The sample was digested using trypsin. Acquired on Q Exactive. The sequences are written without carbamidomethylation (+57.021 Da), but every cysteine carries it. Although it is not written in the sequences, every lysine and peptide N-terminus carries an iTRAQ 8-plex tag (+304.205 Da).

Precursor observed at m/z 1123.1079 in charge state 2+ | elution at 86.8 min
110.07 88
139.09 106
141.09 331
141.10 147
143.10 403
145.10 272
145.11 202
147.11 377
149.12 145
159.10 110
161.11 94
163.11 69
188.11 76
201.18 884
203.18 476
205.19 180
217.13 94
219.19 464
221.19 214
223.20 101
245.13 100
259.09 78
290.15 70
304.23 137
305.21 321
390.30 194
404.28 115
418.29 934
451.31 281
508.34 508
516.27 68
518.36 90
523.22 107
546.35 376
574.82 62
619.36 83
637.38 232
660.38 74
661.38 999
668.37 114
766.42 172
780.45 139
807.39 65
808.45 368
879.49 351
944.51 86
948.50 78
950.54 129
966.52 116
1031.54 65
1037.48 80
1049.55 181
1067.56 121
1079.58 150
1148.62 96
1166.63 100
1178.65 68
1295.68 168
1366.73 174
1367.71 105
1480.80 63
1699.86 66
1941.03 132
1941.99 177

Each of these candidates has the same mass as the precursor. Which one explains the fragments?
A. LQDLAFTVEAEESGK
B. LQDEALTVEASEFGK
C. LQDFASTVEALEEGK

The peptide is LQDFASTVEALEEGK (C). Totals of matched b and y ions: 6 for A, 6 for B and 17 for C.

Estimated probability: 99%
Fragment ions:
| m/z | ion |
|---|---|
| 661.38 | b3+ |
| 418.29 | b1+ |
| 508.34 | y2+ |
| 546.35 | b2+ |
| 808.45 | b4+ |
| 879.49 | b5+ |
| 451.31 | y1+ |
| 637.38 | y3+ |
| 390.30 | a1+ |
| 1049.55 | b7-H2O+ |
| 766.42 | y4+ |
| 1295.68 | b9+ |
| 1079.58 | y7+ |
| 780.45 | a4+ |
| 950.54 | y6+ |
| 1067.56 | b7+ |
| 966.52 | b6+ |
| 1166.63 | b8+ |
| 1148.62 | b8-H2O+ |
| 518.36 | a2+ |
| 619.36 | y3-H2O+ |
| 948.50 | b6-H2O+ |
| 259.09 | int(EE) |
| 1178.65 | y8+ |
| 1699.86 | y13+ |